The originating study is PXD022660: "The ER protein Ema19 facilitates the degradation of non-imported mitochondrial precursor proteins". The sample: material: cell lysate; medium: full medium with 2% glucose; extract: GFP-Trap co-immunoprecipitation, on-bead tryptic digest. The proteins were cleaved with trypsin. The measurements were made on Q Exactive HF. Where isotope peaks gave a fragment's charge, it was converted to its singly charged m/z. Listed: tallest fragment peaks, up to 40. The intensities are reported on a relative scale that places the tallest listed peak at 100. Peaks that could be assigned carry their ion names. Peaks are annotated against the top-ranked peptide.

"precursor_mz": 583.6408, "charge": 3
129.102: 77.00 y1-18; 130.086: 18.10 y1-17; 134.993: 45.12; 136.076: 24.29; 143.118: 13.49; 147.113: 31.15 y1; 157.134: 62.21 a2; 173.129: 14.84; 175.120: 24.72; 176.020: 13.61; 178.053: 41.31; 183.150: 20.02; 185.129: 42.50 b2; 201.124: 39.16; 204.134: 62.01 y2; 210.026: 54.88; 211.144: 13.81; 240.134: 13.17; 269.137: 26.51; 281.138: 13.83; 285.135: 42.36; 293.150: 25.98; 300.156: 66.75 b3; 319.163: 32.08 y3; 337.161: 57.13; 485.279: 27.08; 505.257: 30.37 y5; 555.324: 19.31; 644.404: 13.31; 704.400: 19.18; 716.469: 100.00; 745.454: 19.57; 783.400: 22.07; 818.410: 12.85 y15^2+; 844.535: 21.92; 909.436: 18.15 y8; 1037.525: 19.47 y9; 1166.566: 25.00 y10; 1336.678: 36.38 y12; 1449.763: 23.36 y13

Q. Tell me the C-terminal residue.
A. Residue: lysine (K).

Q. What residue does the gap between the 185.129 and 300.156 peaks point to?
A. It works out to 115.027, which fits aspartate (D) (residue mass 115.027).

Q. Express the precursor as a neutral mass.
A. Neutral mass = 3 × (m/z − 1.00728) = 1747.901 Da.

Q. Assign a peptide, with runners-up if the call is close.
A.
  LADLGLEKEFQSVDGK | high, 99%

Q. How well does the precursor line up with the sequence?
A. Referenced to the computed m/z of 583.6404, the error is +0.8 ppm.

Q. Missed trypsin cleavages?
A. Yes, 1: after K8.